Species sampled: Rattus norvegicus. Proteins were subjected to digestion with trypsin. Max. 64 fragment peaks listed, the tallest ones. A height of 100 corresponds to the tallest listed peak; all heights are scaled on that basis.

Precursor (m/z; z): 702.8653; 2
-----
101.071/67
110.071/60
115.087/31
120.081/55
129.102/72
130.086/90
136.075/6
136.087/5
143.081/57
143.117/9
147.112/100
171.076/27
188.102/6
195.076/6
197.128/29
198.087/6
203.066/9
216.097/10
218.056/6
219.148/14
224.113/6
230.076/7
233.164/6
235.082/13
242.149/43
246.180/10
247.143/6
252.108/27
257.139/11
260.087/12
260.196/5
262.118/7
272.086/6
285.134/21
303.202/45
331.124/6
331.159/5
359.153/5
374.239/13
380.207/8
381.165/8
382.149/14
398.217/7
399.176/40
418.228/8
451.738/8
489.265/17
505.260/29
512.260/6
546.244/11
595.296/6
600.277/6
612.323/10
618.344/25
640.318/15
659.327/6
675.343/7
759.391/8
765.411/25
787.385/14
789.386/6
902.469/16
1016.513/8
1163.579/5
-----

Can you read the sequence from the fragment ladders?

In neutral form, the 2+ precursor at m/z 702.8653 has a mass of 1403.716 Da.

Beginning at water plus a proton (19.018), read the y ions from the C-terminus:
y1 147.112: +128.094 = K
y2 246.180: +99.068 = V
y3 303.202: +57.022 = G
y4 418.228: +115.026 = D
y5 505.260: +87.032 = S
y6 618.344: +113.084 = L/I
y7 765.411: +147.067 = F
y8 902.469: +137.058 = H
y9 1016.513: +114.044 = N
y10 1163.579: +147.066 = F
What is left from the last y ion to MH+: 241.14 = a gap that may be L/I + Q (this step gives no order)

Stepping through the b ions from the N-terminus, beginning from a proton (1.007):
b2 143.081: +142.074 = a mass that would fit A + A
b3 242.149: +99.068 = V
b? 640.318: +398.169 = an unassigned stretch
b? 787.385: +147.067 = F

Sequence with mass gaps: [142.074 Da]VFNHFLSDGVK. Any L could be I.

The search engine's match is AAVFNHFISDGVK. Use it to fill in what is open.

The gap of 142.074 is AA, calculated 142.074.
The peptide's calculated mass is 1403.720 Da.

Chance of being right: 0.99
Marked peaks: 110.071 imm. H, 115.087 a2, 120.081 imm. F, 129.102 y1-H2O, 130.086 y1-NH3, 143.081 b2, 147.112 y1, 203.066 SD internal, 219.148 VF-CO internal, 224.113 NH-CO internal, 242.149 b3, 246.180 y2, 247.143 VF internal, 252.108 NH internal, 257.139 HF-CO internal, 260.087 SDG internal, 262.118 FN internal, 285.134 HF internal, 303.202 y3, 359.153 SDGV internal, 398.217 HFI internal, 399.176 FNH internal, 418.228 y4, 451.738 y8(2+), 505.260 y5, 512.260 NHFI internal, 546.244 FNHF internal, 612.323 a6, 618.344 y6, 640.318 b6, 759.391 a7, 765.411 y7, 787.385 b7, 902.469 y8, 1016.513 y9, 1163.579 y10